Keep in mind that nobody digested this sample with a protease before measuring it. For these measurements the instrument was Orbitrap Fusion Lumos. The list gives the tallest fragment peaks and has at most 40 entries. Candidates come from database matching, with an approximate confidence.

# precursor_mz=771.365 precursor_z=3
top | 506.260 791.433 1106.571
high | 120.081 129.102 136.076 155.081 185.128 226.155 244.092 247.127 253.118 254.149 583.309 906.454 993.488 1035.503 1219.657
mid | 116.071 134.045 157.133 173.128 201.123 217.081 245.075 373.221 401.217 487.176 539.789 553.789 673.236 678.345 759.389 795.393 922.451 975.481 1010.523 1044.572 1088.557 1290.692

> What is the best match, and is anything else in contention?
LAYSKDLDSLLADQNEDSSID
Est. probability: 0.99

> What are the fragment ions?
y_1	134.05
y_2	247.13
b_2	185.13
b_6	678.35
b_7	791.43
b_8	906.45
b_9	993.49
b_10	1106.57
b_10^2	553.79
b_11	1219.66
b_12	1290.69
b_9-18	975.48
b_10-18	1088.56
a_2	157.13
internal SL-28	173.13
internal SL	201.12
internal ED-28	217.08
internal DQ	244.09
internal ED	245.08
internal DQNE	487.18
Imm-Y	136.08